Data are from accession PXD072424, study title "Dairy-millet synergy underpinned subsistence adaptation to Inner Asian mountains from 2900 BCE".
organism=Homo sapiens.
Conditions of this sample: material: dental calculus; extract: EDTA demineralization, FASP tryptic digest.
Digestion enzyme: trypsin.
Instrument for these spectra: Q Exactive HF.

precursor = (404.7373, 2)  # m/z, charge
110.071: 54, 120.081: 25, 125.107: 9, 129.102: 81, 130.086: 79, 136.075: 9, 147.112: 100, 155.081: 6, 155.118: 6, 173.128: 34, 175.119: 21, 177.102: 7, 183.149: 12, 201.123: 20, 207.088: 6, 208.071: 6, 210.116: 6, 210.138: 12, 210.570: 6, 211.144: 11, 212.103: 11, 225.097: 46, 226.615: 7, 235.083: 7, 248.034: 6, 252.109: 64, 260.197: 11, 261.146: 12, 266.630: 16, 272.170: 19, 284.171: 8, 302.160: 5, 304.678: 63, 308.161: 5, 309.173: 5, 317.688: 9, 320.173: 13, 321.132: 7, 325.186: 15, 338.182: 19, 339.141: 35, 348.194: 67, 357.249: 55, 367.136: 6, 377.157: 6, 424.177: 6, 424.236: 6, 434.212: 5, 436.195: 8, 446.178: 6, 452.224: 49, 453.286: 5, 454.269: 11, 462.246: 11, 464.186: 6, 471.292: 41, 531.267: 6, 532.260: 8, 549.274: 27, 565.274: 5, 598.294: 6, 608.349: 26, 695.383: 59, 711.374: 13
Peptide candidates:
* LSHNPLK 0.99
Modifications: none | Monoisotopic mass: 807.4603 Da | Mass error: -0.3 ppm | Matched intensity: 80% | Cleavages seen: 6 of 6 | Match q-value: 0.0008 | Protein: Chondroadherin (CHAD, O15335) | Protein positions: 226-232 | Measured neutral mass: 807.460 Da | Order not shown by the fragments: none
Identified fragments: y1 (147.112), y1-H2O (129.102), y1-NH3 (130.086), y6(2+) (348.194), internal HN (252.109), y5(2+) (304.678), y6 (695.383), y3 (357.249), immonium H (110.071), b4 (452.224), internal SH (225.097), y4 (471.292), internal SHN (339.141), a2 (173.128), b5 (549.274), y5 (608.349), b2 (201.123), b3 (338.182), b5-NH3(2+) (266.630), internal NPL (325.186), b3-H2O (320.173), internal PL-CO (183.149), y4-NH3 (454.269), internal NP (212.103), internal HNPL (462.246), internal PL (211.144), y2 (260.197), internal SHNP (436.195), internal SHN-H2O (321.132), b4(2+) (226.615), internal SH-H2O (207.088), b5-H2O (531.267), b4-H2O (434.212)